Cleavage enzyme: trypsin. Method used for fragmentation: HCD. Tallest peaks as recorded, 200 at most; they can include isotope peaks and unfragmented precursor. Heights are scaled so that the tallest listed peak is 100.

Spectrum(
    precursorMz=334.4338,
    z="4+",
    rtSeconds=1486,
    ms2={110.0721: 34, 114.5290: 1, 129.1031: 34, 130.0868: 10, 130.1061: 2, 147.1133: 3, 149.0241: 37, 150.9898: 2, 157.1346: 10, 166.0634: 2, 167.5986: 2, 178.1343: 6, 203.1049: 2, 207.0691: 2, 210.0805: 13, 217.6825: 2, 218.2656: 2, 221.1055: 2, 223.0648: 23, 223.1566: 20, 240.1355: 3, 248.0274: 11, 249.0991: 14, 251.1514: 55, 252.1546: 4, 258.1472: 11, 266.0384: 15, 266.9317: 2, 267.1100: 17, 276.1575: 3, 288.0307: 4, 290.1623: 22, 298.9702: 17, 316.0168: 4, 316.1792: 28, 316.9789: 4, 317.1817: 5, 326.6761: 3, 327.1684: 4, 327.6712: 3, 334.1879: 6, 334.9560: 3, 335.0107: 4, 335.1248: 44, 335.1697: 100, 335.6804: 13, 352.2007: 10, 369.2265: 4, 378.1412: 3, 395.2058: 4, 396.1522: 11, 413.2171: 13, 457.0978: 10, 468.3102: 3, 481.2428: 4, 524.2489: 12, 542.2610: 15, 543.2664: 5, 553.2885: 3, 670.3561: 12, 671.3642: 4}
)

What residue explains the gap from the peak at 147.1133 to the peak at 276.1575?
Gap of 129.0442 observed, consistent with residue mass 129.0426 for glutamate (E).

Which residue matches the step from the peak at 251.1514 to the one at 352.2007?
They sit 101.0493 apart, and that matches threonine (T) (residue mass 101.0477).

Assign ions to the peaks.
251.1514 -> b2, 110.0721 -> imm(H), 129.1031 -> y1-H2O, 223.1566 -> a2, 267.1100 -> int(EH), 542.2610 -> y4, 249.0991 -> int(EH-H2O), 413.2171 -> y3, 670.3561 -> y5, 524.2489 -> y4-H2O, 396.1522 -> int(EHE), 258.1472 -> y2-H2O, 352.2007 -> b3, 130.0868 -> y1-NH3, 543.2664 -> y4 iso1, 252.1546 -> b2 iso1, 395.2058 -> y3-H2O, 327.1684 -> y5-NH3^2, 671.3642 -> y5 iso1, 481.2428 -> b4, 147.1133 -> y1, 326.6761 -> y5-H2O^2, 276.1575 -> y2, 378.1412 -> int(EHE-H2O), 327.6712 -> y5-NH3^2 iso1, 167.5986 -> b3-H2O^2, 130.1061 -> y1-H2O iso1

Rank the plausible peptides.
HLTEALKEHEK - very high